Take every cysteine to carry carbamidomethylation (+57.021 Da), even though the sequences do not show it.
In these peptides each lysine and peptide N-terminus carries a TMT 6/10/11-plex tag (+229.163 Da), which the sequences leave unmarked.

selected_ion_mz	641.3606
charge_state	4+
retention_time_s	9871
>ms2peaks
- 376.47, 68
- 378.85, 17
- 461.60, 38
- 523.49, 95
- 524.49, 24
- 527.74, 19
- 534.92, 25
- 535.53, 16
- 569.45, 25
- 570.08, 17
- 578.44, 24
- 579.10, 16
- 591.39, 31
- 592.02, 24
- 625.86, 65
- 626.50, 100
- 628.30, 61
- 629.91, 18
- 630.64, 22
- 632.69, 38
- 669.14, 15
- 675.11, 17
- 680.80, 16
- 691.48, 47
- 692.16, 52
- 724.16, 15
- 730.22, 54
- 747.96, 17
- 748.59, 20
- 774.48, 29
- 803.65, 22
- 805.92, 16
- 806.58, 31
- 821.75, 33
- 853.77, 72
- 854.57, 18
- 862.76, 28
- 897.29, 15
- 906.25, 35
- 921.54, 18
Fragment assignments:
- y1, 376.47
- y2, 523.49
- y2 iso1, 524.49
- b9-18(2+), 569.45
- b9(2+), 578.44
- b11(2+), 691.48
- y11(2+), 747.96
- b6, 774.48
- b13(2+), 805.92
- y12(2+), 821.75
- b14-18(2+), 853.77
- b14(2+), 862.76
- b15-18(2+), 897.29
- b15(2+), 906.25
- b7, 921.54
Best match: EAVSSAFFSLLQTLSTQFK, 0.90
Mods: only the fixed ones; Calculated monoisotopic mass: 2561.4147 Da; Precursor error: -0.5 ppm; Matched intensity: 42%; Bonds covered: 10 of 18; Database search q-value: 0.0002; Taxon: Homo sapiens; Order not fixed by the main ion series: E1-A6, Q12-T13, T16-Q17

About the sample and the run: Species of origin: Homo sapiens. Protease: trypsin. Note that the data were acquired on Orbitrap Fusion Lumos with CID fragmentation. Expect fragment mass errors of up to 0.5 m/z.